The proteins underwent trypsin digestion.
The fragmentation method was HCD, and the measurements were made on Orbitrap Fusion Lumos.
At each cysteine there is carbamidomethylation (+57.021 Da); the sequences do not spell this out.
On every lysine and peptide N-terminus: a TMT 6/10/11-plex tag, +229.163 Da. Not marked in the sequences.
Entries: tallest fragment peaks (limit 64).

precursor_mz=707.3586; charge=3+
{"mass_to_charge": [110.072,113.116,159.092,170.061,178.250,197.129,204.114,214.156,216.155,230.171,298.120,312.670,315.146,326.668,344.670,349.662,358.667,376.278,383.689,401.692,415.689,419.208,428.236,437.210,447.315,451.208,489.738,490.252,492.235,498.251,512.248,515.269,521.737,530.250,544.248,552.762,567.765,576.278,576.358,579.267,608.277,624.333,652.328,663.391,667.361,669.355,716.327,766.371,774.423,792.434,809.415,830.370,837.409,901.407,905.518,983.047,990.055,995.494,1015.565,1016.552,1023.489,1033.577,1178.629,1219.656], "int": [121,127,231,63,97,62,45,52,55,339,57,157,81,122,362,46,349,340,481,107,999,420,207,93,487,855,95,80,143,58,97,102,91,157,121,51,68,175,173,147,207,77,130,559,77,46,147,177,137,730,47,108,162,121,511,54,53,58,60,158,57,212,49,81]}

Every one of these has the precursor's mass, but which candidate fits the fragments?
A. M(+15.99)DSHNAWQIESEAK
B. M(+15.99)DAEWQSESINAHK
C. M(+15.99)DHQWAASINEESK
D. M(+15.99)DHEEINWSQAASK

M(+15.99)DSHNAWQIESEAK, choice A.

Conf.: 99%
Peak assignments: 376.278 (y1) | 447.315 (y2) | 576.358 (y3) | 663.391 (y4) | 792.434 (y5) | 905.518 (y6) | 1033.577 (y7) | 1219.656 (y8) | 492.235 (b2) | 579.267 (b3) | 716.327 (b4) | 358.667 (b4^2+) | 830.370 (b5) | 415.689 (b5^2+) | 901.407 (b6) | 451.208 (b6^2+) | 544.248 (b7^2+) | 608.277 (b8^2+) | 774.423 (y5-18) | 1015.565 (y7-18) | 1016.552 (y7-17) | 428.236 (b2-64) | 515.269 (b3-64) | 652.328 (b4-64) | 349.662 (b4-18^2+) | 766.371 (b5-64) | 837.409 (b6-64) | 1023.489 (b7-64) | 315.146 (int. WQ) | 110.072 (immonium H) | 159.092 (immonium W) | 230.171 (tag ion)